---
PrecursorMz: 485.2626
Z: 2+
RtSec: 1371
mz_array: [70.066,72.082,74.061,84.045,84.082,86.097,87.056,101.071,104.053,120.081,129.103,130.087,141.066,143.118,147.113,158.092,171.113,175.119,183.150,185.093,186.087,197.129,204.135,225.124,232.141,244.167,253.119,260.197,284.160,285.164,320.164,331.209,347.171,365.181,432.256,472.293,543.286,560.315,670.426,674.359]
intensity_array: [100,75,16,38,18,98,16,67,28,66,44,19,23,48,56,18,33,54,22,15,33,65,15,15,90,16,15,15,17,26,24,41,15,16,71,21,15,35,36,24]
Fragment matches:
* 175.119 = y1 +R
* 232.141 = y2 +G
* 331.209 = y3 +V
* 432.256 = y4 +T
* 560.315 = y5 +Q
* 674.359 = y6 +N
* 225.124 = b2 +[-17.0265]-QL
* 158.092 = y1-NH3
* 543.286 = y5-NH3
* 84.045 = a1
* 197.129 = a2
* 186.087 = internal AN
* 72.082 = imm. V
* 74.061 = imm. T
* 86.097 = imm. L/I
* 87.056 = imm. N
* 101.071 = imm. Q
What it could be:
1. [-17.0265]-QLANQTVGR (prob. 99%)
Modified residues: cyclisation to pyroglutamate on the N-terminus
Molecular formula: C40H68N14O14
Precursor error: +6.9 ppm
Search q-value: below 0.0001
Observed mass: 968.511 Da

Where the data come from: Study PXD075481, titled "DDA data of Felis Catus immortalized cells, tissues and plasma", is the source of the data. The biological source of the sample is Felis catus. Conditions of this sample: material: brain tissue; health: healthy. Proteolysis was carried out with trypsin. For these measurements the instrument was Q Exactive HF and fragmentation was done by HCD.